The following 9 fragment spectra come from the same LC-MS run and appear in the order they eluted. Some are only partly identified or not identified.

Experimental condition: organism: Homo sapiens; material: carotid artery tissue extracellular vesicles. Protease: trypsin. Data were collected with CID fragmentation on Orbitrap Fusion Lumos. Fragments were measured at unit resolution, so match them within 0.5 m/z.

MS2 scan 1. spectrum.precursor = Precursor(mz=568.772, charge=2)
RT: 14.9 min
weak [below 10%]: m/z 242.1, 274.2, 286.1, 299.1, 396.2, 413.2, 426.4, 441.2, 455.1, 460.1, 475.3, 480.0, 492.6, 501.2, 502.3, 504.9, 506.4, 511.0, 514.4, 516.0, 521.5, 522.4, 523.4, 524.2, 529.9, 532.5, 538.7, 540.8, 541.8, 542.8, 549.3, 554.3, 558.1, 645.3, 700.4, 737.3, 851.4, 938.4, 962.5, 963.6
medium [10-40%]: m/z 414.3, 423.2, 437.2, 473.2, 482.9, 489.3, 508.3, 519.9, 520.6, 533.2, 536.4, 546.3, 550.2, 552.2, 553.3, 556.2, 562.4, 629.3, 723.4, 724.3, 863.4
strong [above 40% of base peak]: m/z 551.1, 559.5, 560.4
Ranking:
1. GDLQSQAM[Dioxidation]VR [fairly high]
Mods: dioxidation on M8 | From protein: Collagen alpha-1(XIV) chain (COL14A1, Q05707) | Stretches of unproven order: G1-D2
Annotation: {"274.2": "y2", "437.2": "y3", "508.3": "y4", "723.4": "y6", "851.4": "y7", "482.9": "y8++", "286.1": "b3", "414.3": "b4", "501.2": "b5", "629.3": "b6", "700.4": "b7", "863.4": "b8", "962.5": "b9", "396.2": "b4-H2O", "559.5": "precursor-H2O++", "724.3": "y6 isotope"}

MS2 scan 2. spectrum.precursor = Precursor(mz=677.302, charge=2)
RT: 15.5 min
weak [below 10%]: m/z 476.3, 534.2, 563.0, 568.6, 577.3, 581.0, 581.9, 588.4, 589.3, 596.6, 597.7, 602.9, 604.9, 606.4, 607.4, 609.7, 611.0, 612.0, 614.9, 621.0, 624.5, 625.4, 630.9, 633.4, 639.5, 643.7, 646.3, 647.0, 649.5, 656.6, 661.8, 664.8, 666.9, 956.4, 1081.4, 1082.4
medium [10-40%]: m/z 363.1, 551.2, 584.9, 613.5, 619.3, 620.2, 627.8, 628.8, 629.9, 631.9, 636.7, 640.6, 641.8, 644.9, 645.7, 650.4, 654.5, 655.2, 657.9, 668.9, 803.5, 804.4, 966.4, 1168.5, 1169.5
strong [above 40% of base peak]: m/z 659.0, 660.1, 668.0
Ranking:
1. NASDM[Dioxidation]PETITSR [fairly high]
Mods: dioxidation on M5 | From protein: Signal peptide peptidase (HM13, Q8TCT9) | Stretches of unproven order: N1-A2, P6-E7, T10-R12
Annotation: {"363.1": "y3", "476.3": "y4", "577.3": "y5", "803.5": "y7", "966.4": "y8", "1081.4": "y9", "1168.5": "y10", "584.9": "y10++", "551.2": "b5", "534.2": "b5-NH3", "620.2": "y11++ or a6", "668.0": "precursor-H2O++", "804.4": "y7 isotope", "1082.4": "y9 isotope", "1169.5": "y10 isotope"}

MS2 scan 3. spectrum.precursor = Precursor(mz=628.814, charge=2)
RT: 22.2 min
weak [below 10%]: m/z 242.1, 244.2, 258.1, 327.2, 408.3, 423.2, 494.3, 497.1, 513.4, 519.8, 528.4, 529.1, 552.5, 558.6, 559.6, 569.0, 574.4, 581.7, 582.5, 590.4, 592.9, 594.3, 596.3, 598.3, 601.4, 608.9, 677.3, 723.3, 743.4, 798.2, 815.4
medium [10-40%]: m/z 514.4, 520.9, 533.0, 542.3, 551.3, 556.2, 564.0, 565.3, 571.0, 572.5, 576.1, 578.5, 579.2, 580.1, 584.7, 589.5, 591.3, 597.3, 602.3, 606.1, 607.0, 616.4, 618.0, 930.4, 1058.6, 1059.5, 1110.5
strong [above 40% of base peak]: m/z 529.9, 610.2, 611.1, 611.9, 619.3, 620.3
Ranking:
1. VVQDTYQIM[Dioxidation]K [fairly high]
Mods: dioxidation on M9 | From protein: Hepatocyte growth factor-regulated tyrosine kinase substrate (HGS, O14964) | Stretches of unproven order: T5-Y6, I8-M9
Annotation: {"423.2": "y3", "551.3": "y4", "815.4": "y6", "408.3": "y6++", "930.4": "y7", "1058.6": "y8", "529.9": "y8++", "579.2": "y9++", "327.2": "b3", "1110.5": "b9", "798.2": "y6-NH3", "520.9": "y8-H2O++", "619.3": "precursor-H2O++", "1059.5": "y8 isotope"}

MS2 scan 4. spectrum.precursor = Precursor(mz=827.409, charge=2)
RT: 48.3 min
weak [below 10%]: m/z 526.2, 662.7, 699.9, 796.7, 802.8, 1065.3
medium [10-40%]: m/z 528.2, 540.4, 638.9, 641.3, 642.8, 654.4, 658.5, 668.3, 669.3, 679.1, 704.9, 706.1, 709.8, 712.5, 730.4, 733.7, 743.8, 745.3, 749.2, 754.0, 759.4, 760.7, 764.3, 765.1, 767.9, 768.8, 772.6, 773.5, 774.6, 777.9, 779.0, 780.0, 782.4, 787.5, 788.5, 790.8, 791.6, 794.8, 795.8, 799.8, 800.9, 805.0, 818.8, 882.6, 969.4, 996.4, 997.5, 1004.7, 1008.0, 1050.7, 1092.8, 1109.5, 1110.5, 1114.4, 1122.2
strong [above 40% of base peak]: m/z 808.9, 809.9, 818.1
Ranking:
1. DNTTLLTQVQTTM[Dioxidation]R [fairly high]
Mods: dioxidation on M13 | From protein: Dynactin subunit 2 (DCTN2, Q13561) | Stretches of unproven order: D1-L5, Q8-V9, T11-R14
Annotation: {"540.4": "y4", "668.3": "y5", "996.4": "y8", "1109.5": "y9", "658.5": "b6", "759.4": "b7", "528.2": "b5-NH3", "641.3": "b6-NH3", "818.1": "precursor-H2O++", "669.3": "y5 isotope"}

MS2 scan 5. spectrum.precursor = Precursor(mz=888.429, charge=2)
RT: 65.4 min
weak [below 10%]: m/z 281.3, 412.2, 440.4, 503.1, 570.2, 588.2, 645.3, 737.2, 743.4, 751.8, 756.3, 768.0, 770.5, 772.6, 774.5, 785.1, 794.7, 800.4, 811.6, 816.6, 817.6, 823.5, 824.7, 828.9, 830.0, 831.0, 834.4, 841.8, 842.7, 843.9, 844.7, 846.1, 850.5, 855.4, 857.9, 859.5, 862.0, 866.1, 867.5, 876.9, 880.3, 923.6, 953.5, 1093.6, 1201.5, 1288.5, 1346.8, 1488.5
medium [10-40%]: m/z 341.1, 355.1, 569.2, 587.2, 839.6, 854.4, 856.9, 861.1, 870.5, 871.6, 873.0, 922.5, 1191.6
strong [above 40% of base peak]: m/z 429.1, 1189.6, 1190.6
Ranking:
1. GDEEGVPAVVIDM[Dioxidation]SGLR [very low]
Annotation: {"823.5": "y7", "922.5": "y8", "1189.6": "y11", "587.2": "b6", "854.4": "b9", "953.5": "b10", "569.2": "b6-H2O", "737.2": "b8-H2O", "588.2": "b6 isotope", "824.7": "y7 isotope", "855.4": "b9 isotope", "923.6": "y8 isotope", "1190.6": "y11 isotope"}

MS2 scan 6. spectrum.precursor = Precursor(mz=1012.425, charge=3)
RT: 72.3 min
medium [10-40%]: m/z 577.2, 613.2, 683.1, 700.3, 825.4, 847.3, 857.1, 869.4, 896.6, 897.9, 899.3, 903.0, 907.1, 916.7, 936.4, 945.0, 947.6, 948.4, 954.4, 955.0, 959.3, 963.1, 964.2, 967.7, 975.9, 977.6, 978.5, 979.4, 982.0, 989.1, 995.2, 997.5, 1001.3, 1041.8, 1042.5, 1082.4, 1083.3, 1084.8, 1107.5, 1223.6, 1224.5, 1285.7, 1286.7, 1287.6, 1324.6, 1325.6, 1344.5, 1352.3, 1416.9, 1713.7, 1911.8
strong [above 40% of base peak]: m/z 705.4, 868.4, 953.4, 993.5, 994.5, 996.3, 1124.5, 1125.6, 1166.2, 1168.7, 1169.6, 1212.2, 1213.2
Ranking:
1. NSM[Dioxidation]TFSGPVEDM[Oxidation]FGYTVQQYENEEGK [very low]
Annotation: {"705.4": "y6", "868.4": "y7", "996.3": "y8", "1124.5": "y9", "1223.6": "y10", "1324.6": "y11", "977.6": "y16++", "1041.8": "y17++", "1168.7": "y20++", "1212.2": "y21++", "1285.7": "y22++", "613.2": "b5", "700.3": "b6", "953.4": "b9", "1082.4": "b10", "1344.5": "b12", "907.1": "b16++", "1911.8": "b17", "1084.8": "b19++", "1166.2": "b20++", "1352.3": "b23++", "1416.9": "b24++", "979.4": "y8-NH3", "1107.5": "y9-NH3", "936.4": "b9-NH3", "847.3": "b15-H2O++", "897.9": "b16-H2O++", "947.6": "b17-H2O++", "869.4": "y7 isotope", "954.4": "b9 isotope", "997.5": "y8 isotope", "1125.6": "y9 isotope", "1224.5": "y10 isotope", "1325.6": "y11 isotope"}

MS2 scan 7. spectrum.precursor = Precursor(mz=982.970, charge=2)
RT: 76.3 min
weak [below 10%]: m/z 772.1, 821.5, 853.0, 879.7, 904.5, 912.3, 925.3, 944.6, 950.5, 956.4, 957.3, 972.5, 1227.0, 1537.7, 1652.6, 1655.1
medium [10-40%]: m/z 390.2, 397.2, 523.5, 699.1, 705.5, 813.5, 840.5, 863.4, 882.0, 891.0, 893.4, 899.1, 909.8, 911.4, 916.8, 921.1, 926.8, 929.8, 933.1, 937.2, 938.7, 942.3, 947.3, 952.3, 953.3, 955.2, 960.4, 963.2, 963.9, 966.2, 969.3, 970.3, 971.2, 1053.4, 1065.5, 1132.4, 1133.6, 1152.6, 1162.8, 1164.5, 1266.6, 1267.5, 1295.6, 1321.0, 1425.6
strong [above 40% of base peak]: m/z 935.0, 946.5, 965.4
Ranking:
1. IAQDLEM[Dioxidation]YGVNYFEIK [fairly high]
Mods: dioxidation on M7 | From protein: Radixin (RDX, P35241) | Stretches of unproven order: I1-A2, L5-E6, Y12-K16
Annotation: {"699.1": "y5", "813.5": "y6", "969.3": "y8", "1132.4": "y9", "1295.6": "y10", "1537.7": "y12", "1652.6": "y13", "891.0": "y14++", "1053.4": "b9", "1152.6": "b10", "1266.6": "b11", "970.3": "y8 isotope"}

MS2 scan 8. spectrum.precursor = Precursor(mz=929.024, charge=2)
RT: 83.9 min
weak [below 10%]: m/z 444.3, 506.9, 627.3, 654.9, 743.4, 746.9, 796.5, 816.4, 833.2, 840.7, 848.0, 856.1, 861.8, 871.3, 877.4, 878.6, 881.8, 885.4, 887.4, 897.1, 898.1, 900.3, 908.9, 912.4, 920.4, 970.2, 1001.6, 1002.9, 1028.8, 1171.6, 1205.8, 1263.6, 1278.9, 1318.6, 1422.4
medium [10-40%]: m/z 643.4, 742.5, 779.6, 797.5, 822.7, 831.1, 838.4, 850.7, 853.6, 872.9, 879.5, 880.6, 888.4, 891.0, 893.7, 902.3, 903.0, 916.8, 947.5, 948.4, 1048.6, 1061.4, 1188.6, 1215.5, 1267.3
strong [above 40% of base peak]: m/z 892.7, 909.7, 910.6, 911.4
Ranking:
1. VLTILEQIPGM[Dioxidation]VVVADK [very low]
Annotation: {"947.5": "y9", "1188.6": "y11", "879.5": "y16++", "797.5": "b7", "910.6": "b8", "1171.6": "y11-NH3", "779.6": "b7-H2O", "911.4": "b8 isotope"}

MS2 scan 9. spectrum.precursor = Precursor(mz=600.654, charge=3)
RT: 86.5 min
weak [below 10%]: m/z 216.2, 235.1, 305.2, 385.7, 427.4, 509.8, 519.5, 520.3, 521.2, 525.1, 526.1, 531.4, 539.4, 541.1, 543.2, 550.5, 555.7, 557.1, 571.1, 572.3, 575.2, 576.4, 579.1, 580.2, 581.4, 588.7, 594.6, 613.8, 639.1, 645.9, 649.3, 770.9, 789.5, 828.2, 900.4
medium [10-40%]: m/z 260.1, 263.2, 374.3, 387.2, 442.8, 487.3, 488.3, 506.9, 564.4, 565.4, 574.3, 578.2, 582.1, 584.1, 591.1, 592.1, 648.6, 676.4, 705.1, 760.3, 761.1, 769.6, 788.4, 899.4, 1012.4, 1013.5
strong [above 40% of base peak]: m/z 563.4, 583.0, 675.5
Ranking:
1. M[Dioxidation]VETTAYALLTSLNLK [fairly high]
Mods: dioxidation on M1 | From protein: Complement C5 (C5, P01031) | Stretches of unproven order: M1-V2, E3-A8, L15-K16
Annotation: {"260.1": "y2", "374.3": "y3", "487.3": "y4", "574.3": "y5", "675.5": "y6", "788.4": "y7", "769.6": "y14++", "263.2": "b2", "899.4": "b8", "1012.4": "b9", "506.9": "b9++", "563.4": "b10++", "613.8": "b11++", "770.9": "b14++", "235.1": "a2", "705.1": "y13++ or b13-H2O++", "488.3": "y4 isotope", "575.2": "y5 isotope", "676.4": "y6 isotope", "789.5": "y7 isotope"}